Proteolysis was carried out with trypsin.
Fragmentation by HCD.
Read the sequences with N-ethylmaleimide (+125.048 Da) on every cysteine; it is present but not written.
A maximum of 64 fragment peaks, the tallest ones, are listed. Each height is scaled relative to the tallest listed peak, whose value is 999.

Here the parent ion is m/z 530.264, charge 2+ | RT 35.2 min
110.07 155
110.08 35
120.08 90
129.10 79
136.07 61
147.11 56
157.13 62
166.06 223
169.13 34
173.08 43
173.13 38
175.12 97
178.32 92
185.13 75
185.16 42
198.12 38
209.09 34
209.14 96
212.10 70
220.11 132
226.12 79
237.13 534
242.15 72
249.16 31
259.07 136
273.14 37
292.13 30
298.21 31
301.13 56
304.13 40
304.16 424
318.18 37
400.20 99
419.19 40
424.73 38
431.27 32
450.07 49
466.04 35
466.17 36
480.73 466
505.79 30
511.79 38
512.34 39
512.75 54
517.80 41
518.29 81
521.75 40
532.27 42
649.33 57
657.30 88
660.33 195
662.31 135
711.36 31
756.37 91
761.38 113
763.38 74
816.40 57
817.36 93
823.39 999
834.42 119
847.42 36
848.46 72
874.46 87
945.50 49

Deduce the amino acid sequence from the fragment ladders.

For precursor m/z 530.264 and charge 2+: neutral mass 1058.513 Da.

y ladder, read from the C-terminal end, beginning with water plus a proton (19.018):
y1 175.12: +156.10 = R
y2 304.16: +129.04 = E
y3 419.19: +115.03 = D
y4 532.27: +113.08 = L/I
y5 660.33: +128.06 = Q
y6 823.39: +163.06 = Y
Intact peptide (MH+) less the final y ion: 236.13 = a gap that could be H + V

b ions: N-terminus first, starting mass one proton (1.007):
b2 237.13: +236.12 = a gap that could be H + V
b3 400.20: +163.07 = Y
b ion 756.37: +356.17 = a gap that could be C(+125.05) + K
Taking water and the last b ion from MH+ leaves 285.14 = a gap that could be E + R, or V + W

Putting the steps together: [236.12]YQLDER. This is not a full sequence. L = Leu or Ile.

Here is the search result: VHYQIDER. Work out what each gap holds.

- VH: calculated 236.127, observed 236.12
Total: 1058.515 Da calculated, 1058.513 Da from the precursor.

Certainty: 99%
Matched peaks:
H immonium: 110.07
Y immonium: 136.07
y1+: 175.12
a2+: 209.14
b2+: 237.13
int(QI): 242.15
int(HY-CO): 273.14
int(YQ): 292.13
int(HY): 301.13
y2+: 304.16
b3+: 400.20
y3+: 419.19
y7++: 480.73
prec-NH3++: 521.75
y4+: 532.27
y5+: 660.33
b6+: 756.37
y6+: 823.39